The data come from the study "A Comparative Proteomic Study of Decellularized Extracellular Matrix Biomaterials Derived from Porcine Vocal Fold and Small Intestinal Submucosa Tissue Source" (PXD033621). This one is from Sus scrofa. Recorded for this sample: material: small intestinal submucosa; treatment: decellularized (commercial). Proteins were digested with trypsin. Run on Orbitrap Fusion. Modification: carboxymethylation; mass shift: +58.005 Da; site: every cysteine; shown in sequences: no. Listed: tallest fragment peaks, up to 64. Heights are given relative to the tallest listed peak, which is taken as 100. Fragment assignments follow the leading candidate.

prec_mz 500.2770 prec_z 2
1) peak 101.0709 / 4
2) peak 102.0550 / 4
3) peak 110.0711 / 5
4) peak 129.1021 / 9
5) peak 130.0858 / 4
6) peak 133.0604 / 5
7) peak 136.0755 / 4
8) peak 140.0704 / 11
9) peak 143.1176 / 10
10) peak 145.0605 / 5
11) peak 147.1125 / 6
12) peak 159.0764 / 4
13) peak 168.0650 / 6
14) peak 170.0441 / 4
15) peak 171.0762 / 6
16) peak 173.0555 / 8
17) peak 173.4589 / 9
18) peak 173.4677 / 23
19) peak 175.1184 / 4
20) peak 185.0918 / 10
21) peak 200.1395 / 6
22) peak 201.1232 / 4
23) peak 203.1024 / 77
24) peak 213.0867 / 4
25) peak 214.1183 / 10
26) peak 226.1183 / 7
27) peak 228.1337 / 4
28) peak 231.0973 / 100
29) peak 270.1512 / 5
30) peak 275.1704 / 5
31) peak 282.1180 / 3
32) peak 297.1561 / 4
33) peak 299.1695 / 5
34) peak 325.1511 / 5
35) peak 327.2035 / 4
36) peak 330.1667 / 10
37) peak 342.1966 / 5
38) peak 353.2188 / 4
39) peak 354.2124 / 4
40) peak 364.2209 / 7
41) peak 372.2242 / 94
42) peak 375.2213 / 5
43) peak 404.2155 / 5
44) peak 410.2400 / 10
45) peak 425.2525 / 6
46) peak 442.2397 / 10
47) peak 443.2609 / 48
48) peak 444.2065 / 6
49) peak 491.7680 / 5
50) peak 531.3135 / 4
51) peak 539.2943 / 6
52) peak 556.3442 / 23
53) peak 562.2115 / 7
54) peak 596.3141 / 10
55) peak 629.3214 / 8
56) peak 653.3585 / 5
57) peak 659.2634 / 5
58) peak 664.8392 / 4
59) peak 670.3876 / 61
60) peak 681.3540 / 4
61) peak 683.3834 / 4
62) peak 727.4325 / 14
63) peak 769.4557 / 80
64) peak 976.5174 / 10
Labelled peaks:
b(2)	231.0973
y(4)	372.2242
y(8)	769.4557
a(2)	203.1024
y(7)	670.3876
y(5)	443.2609
y(6)	556.3442
VN internal	214.1183
b(3)	330.1667
y(1)-H2O	129.1021
APG internal	226.1183
y(1)	147.1125
y(2)-H2O	200.1395
b(4)	444.2065
NIA internal	299.1695
y(7)-NH3	653.3585
y(3)	275.1704
precursor-NH3 2+	491.7680
VNI internal	327.2035
b(2)-H2O	213.0867
y(2)-NH3	201.1232
E immonium	102.0550
y(1)-NH3	130.0858
APGA internal	297.1561
NI internal	228.1337
y(4)-H2O	354.2124
Leading candidate: TEVNIAPGAK
P(correct): 0.99
Chemical formula: C43H74N12O15
Monoisotopic mass: 998.5397 Da
Precursor mass error: -0.2 ppm
Bonds covered: 7 of 9
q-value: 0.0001
Measured neutral mass: 998.539 Da
Order taken from the database: T1-E2, G8-A9